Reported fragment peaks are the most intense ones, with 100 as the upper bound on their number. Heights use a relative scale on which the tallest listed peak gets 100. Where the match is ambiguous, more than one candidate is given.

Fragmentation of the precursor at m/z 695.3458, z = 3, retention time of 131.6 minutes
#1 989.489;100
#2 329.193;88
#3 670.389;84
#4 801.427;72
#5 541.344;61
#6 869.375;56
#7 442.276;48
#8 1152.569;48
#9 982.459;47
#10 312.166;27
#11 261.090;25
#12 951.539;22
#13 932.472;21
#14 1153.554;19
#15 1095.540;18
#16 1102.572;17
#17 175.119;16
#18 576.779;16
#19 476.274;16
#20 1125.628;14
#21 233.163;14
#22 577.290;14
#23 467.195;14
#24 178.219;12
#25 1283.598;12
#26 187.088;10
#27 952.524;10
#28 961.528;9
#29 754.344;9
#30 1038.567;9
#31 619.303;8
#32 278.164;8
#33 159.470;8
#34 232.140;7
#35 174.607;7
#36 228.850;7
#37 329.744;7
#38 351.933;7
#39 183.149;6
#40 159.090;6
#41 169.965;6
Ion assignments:
- y1, 175.119
- y2, 232.140
- internal-ME, 261.090
- y3-NH3, 312.166
- y3, 329.193
- y4, 442.276
- b4, 467.195
- y5, 541.344
- b11++, 576.779
- y6, 670.389
- b7, 754.344
- y7, 801.427
- b8, 869.375
- y8, 932.472
- b9, 982.459
- y9, 989.489
- b10, 1095.540
- y10, 1102.572
- b11, 1152.569
- b12, 1283.598
Possible sequences:
1. SNHQSSLDLLGMMEVLPGR (prob. 99%)
Elemental formula: C87H146N26O29S2
Monoisotopic mass: 2083.0190 Da
Share of listed intensity explained: 78%
Bond coverage: 13 of 18
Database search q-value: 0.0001
Protein match: 1-acyl-sn-glycerol-3-phosphate acyltransferase alpha (AGPAT1, Q99943)
Position in protein: 102-120
Species: Homo sapiens
Neutral mass: 2083.016 Da
Peptide ends: one end was not made by the enzyme
Order not shown by the fragments: S1-Q4, S5-L7

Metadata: Source species: Homo sapiens. Recorded for this sample: material: retinal pigment epithelium, organelle-enriched fraction; clinical group: early AMD (Minnesota Grading System stage 2). Proteolysis: trypsin. Data were collected on Orbitrap Fusion Lumos.